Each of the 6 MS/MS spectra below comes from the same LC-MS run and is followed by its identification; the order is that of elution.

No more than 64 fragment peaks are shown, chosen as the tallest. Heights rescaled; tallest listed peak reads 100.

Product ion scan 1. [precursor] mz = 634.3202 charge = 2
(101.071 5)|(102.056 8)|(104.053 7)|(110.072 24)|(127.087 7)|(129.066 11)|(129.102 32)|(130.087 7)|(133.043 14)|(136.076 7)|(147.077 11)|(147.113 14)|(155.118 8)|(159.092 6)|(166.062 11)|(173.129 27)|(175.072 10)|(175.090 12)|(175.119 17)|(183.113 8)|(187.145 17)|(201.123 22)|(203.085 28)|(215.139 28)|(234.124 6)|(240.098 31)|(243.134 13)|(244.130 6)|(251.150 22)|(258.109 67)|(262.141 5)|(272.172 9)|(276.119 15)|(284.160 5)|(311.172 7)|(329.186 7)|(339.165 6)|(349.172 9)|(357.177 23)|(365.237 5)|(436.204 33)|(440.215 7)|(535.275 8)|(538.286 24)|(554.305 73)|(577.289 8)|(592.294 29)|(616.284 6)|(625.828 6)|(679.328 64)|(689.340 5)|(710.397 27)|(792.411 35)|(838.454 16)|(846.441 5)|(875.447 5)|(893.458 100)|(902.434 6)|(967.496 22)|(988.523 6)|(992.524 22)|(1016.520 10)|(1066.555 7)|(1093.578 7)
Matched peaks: {"147.113": "y1 +K", "262.141": "y2 +D", "349.172": "y3 +S", "436.204": "y4 +S", "535.275": "y5 +V", "592.294": "y6 +G", "679.328": "y7 +S", "792.411": "y8 +L", "893.458": "y9 +T", "992.524": "y10 +V", "1093.578": "y11 +T", "175.072": "b2 +SS", "276.119": "b3 +T", "129.102": "y1-H2O", "130.087": "y1-NH3", "244.130": "y2-H2O", "875.447": "y9-H2O", "538.286": "y11-H2O++", "258.109": "b3-H2O", "357.177": "b4-H2O", "147.077": "a2", "173.129": "internal TV-CO", "183.113": "internal TV-H2O", "187.145": "internal TL-CO", "201.123": "internal TV", "215.139": "internal TL"}
Top hit: SSTVTLSGVSSDK (confidence 99%)
Modified residues: none
Elemental formula: C51H90N14O23
Matched intensity: 57%
Organism: Frankia alni
Order not fixed by the main ion series: none
Looks chimeric with: AMVEQGVPAGPGR (2+, m/z 634.82): y1 175.119, b2 203.085, y6 554.305, y8 710.397, y9 838.454, y10 967.496

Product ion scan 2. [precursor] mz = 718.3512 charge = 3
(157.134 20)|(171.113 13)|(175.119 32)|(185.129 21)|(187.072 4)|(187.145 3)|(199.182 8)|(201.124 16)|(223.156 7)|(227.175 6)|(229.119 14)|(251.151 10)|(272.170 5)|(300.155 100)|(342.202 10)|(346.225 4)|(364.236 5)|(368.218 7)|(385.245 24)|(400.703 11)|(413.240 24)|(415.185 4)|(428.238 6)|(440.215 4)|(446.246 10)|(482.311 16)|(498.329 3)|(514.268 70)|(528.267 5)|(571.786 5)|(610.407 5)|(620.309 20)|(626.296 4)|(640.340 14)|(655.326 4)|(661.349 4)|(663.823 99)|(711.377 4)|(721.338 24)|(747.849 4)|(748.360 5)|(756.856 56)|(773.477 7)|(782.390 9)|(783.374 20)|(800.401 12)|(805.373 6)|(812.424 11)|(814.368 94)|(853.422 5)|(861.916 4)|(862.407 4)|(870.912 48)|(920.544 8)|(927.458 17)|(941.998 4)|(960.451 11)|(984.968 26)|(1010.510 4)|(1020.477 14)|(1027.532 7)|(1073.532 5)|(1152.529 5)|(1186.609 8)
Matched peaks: {"175.119": "y1 +R", "446.246": "y3 +RD", "800.401": "y7", "400.703": "y7++", "1027.532": "y10 +GAV", "514.268": "y10++", "571.786": "y11++ +D", "620.309": "y12++ +P", "663.823": "y13++ +S", "721.338": "y14++ +D", "756.856": "y15++ +A", "814.368": "y16++ +D", "870.912": "y17++ +L", "927.458": "y18++ +L", "984.968": "y19++ +D", "1020.477": "y20++ +A", "185.129": "b2 +IA", "300.155": "b3 +D", "413.240": "b4 +L", "428.238": "y3-H2O", "782.390": "y7-H2O", "783.374": "y7-NH3", "1010.510": "y10-NH3", "747.849": "y15-H2O++", "157.134": "a2", "385.245": "a4", "171.113": "internal AV", "187.072": "internal AD", "199.182": "internal LL-CO", "201.124": "internal DL-CO", "227.175": "internal LL", "229.119": "internal DL", "342.202": "internal DLL", "415.185": "internal LDAD", "440.215": "internal PDGAV"}
Top hit: IADLLDADSPDGAVPAADRDR (confidence 99%)
Modified residues: none
Elemental formula: C89H145N27O35
Matched intensity: 82%
Organism: Frankia alni
Order not fixed by the main ion series: G12-V14, P15-D18, R19-D20

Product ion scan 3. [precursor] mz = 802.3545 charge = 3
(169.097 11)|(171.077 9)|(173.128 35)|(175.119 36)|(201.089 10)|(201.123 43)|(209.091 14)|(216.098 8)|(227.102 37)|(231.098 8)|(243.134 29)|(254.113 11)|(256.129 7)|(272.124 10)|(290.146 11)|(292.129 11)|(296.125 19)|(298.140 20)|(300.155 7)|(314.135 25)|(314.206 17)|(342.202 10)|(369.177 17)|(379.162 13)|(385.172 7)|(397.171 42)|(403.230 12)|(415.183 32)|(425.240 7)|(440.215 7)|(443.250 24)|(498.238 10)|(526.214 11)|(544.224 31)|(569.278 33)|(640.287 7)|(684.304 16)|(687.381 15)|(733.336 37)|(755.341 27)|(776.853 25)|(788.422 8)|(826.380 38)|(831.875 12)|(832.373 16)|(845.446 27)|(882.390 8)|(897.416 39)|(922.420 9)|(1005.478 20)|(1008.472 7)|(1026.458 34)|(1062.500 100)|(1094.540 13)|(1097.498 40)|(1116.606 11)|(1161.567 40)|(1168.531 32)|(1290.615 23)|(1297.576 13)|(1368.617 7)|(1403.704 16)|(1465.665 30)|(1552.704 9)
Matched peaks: {"175.119": "y1 +R", "290.146": "y2 +D", "498.238": "y4 +HA", "569.278": "y5 +A", "684.304": "y6 +D", "755.341": "y7 +A", "826.380": "y8 +A", "897.416": "y9 +A", "1026.458": "y10 +E", "1097.498": "y11 +A", "1168.531": "y12 +A", "1297.576": "y13 +E", "1368.617": "y14 +A", "1465.665": "y15 +P", "733.336": "y15++", "1552.704": "y16 +S", "776.853": "y16++", "922.420": "y18++ +YQ", "640.287": "y13-H2O++", "831.875": "y17-H2O++", "832.373": "y17-NH3++", "227.102": "b2-H2O", "314.135": "b3-H2O", "415.183": "b4-H2O", "544.224": "b5-H2O", "169.097": "internal PA", "201.089": "internal AE", "216.098": "internal QS", "231.098": "internal TE", "254.113": "internal AEA-H2O", "256.129": "internal SPA", "272.124": "internal AEA", "292.129": "internal YQ", "298.140": "internal PAE", "369.177": "internal PAEA", "379.162": "internal YQS", "385.172": "internal SPAE", "440.215": "internal PAEAA"}
Top hit: [+42.0106]-TTSTEYQSPAEAAEAAADAHADR (confidence 99%)
Modified residues: acetylation on the N-terminus
Elemental formula: C98H149N29O42
Matched intensity: 57%
Organism: Frankia alni
Order not fixed by the main ion series: T1-E5, Y6-Q7, H20-A21
Looks chimeric with: TVLEVGC[+57.0215]GTGQVLDR (2+, m/z 802.41): b2 201.123, b3 314.206, y3 403.230, b4 443.250, y6 687.381, y7 788.422, y8 845.446, y9 1005.478, y10 1062.500, y11 1161.567, y12 1290.615

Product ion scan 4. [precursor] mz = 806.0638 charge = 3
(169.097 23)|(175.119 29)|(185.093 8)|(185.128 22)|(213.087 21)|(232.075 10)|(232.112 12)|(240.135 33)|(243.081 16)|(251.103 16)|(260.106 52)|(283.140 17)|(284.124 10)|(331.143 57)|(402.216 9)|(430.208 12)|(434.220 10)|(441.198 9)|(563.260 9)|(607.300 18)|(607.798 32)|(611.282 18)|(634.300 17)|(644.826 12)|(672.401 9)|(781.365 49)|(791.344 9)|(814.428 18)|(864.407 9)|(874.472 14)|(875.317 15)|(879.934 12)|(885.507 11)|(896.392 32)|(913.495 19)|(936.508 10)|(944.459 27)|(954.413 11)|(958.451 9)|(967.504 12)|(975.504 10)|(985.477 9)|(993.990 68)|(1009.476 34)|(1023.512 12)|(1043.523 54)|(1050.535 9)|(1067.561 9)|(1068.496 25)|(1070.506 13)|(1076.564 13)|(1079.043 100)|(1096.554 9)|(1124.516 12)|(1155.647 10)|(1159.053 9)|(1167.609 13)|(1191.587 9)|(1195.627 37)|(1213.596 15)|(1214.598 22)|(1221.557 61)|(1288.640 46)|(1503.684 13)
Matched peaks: {"175.119": "y1 +R", "434.220": "y3 +MQ", "563.260": "y4 +E", "634.300": "y5 +A", "781.365": "y6 +F", "896.392": "y7 +D", "1009.476": "y8 +L", "1124.516": "y9 +D", "1221.557": "y10 +P", "611.282": "y10++", "1503.684": "y13 +PGQ", "879.934": "y15++ +RV", "944.459": "y16++ +E", "993.990": "y17++ +V", "1043.523": "y18++ +V", "1079.043": "y19++ +A", "1159.053": "y20++ +C[+57.0215]", "260.106": "b2 +VC[+57.0215]", "331.143": "b3 +A", "430.208": "b4 +V", "814.428": "b7 +VER", "913.495": "b8 +V", "1067.561": "b10 +PG", "1195.627": "b11 +Q", "985.477": "y17-NH3++", "1050.535": "b10-NH3", "232.112": "a2", "402.216": "a4", "185.093": "internal PD-CO", "213.087": "internal PD", "232.075": "internal C[+57.0215]A", "283.140": "internal PGQ", "441.198": "internal PDLD"}
Top hit: VC[+57.0215]AVVERVPGQPDLDFAEMQR (confidence 99%)
Modified residues: carbamidomethylation on C2
Elemental formula: C103H166N30O33S2
Matched intensity: 64%
Organism: Frankia alni
Order not fixed by the main ion series: P9-G10, M19-Q20
Looks chimeric with: M[+15.9949]DDGQSPAGLAAPDTTSDAALLER (3+, m/z 806.71): y6 672.401, b9 875.317, y9 975.504, y10 1076.564, y11 1191.587, y12 1288.640

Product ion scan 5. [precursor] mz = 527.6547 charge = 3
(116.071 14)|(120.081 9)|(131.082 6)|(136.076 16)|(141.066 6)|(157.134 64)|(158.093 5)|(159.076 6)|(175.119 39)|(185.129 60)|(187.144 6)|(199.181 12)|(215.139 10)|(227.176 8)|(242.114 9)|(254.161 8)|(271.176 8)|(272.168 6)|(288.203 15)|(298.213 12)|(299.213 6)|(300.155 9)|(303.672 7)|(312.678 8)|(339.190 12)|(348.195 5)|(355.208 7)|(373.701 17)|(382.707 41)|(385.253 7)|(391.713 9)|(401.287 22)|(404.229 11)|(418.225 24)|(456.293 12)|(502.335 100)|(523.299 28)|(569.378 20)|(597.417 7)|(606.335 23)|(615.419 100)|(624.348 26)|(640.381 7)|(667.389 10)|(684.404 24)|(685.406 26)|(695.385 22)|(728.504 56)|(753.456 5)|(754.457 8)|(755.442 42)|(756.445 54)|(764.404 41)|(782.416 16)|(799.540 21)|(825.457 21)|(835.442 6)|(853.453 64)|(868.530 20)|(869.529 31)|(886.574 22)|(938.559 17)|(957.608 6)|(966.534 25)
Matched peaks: {"175.119": "y1 +R", "288.203": "y2 +L", "401.287": "y3 +L", "502.335": "y4 +T", "615.419": "y5 +L", "728.504": "y6 +L", "799.540": "y7 +A", "886.574": "y8 +S", "957.608": "y9 +A", "254.161": "b2 +RP", "355.208": "b3 +T", "523.299": "b5 +PA", "624.348": "b6 +T", "312.678": "b6++", "695.385": "b7 +A", "348.195": "b7++", "782.416": "b8 +S", "391.713": "b8++", "853.453": "b9 +A", "966.534": "b10 +L", "158.093": "y1-NH3", "271.176": "y2-NH3", "606.335": "b6-H2O", "303.672": "b6-H2O++", "339.190": "b7-H2O++", "764.404": "b8-H2O", "382.707": "b8-H2O++", "835.442": "b9-H2O", "418.225": "b9-H2O++", "667.389": "a7", "825.457": "a9", "131.082": "internal AS-CO", "141.066": "internal AS-H2O", "157.134": "internal AL-CO", "159.076": "internal AS", "185.129": "internal AL", "187.144": "internal LT-CO", "199.181": "internal LL-CO", "215.139": "internal LT", "227.176": "internal LL", "298.213": "internal ALL"}
Top hit: RPTPATASALLTLLR (confidence 99%)
Modified residues: none
Elemental formula: C70H125N21O20
Matched intensity: 72%
Organism: Frankia alni
Order not fixed by the main ion series: R1-P2, P4-A5

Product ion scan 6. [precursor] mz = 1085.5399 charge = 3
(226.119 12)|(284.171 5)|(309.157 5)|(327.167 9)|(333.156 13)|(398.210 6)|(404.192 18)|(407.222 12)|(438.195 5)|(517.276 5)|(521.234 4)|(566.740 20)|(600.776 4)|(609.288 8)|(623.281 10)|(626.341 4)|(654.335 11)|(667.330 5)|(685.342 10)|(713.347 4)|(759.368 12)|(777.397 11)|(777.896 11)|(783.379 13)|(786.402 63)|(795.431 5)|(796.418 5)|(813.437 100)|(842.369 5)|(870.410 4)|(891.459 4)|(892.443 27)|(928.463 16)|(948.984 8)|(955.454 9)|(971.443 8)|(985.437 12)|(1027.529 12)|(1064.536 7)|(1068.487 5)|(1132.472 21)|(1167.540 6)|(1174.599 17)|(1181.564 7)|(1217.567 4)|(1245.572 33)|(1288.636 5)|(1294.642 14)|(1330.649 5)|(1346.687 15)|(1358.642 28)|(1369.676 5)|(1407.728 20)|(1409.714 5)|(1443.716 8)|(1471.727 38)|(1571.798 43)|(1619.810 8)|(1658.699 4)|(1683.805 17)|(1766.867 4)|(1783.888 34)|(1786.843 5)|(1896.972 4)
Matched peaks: {"284.171": "y2 +HK", "813.437": "y6", "407.222": "y6++", "928.463": "y7 +D", "1027.529": "y8 +V", "1174.599": "y9 +F", "1346.687": "y11 +TA", "1571.798": "y13 +PQ", "786.402": "y13++", "1783.888": "y15 +PD", "892.443": "y15++", "1896.972": "y16 +L", "948.984": "y16++", "1369.676": "y23++", "333.156": "b3 +GFQ", "404.192": "b4 +A", "517.276": "b5 +I", "654.335": "b6 +H", "783.379": "b7 +E", "870.410": "b8 +S", "985.437": "b9 +D", "1132.472": "b10 +M[+15.9949]", "566.740": "b10++", "623.281": "b11++ +L", "1358.642": "b12 +L", "1471.727": "b13 +L", "1683.805": "b15 +PD", "795.431": "y6-H2O", "796.418": "y6-NH3", "777.397": "y13-H2O++", "777.896": "y13-NH3++", "1181.564": "b11-CH4SO", "1294.642": "b12-CH4SO", "1407.728": "b13-CH4SO", "1619.810": "b15-CH4SO", "626.341": "a6", "1330.649": "a12", "226.119": "internal PQ", "309.157": "internal PQT-H2O", "327.167": "internal PQT", "438.195": "internal PDPQ", "667.330": "internal PFREH"}
Top hit: GFQAIHESDM[+15.9949]LLLPDPQTAFVDPFREHK (confidence 99%)
Modified residues: oxidation on M10
Elemental formula: C147H220N38O44S
Matched intensity: 81%
Organism: Frankia alni
Order not fixed by the main ion series: G1-Q3, P14-D15, P16-Q17, T18-A19, P23-E26, H27-K28

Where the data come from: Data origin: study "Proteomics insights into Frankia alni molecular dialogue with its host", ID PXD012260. Taxon: Frankia alni ACN14a. Proteins were digested with trypsin. Spectra were acquired on Q Exactive.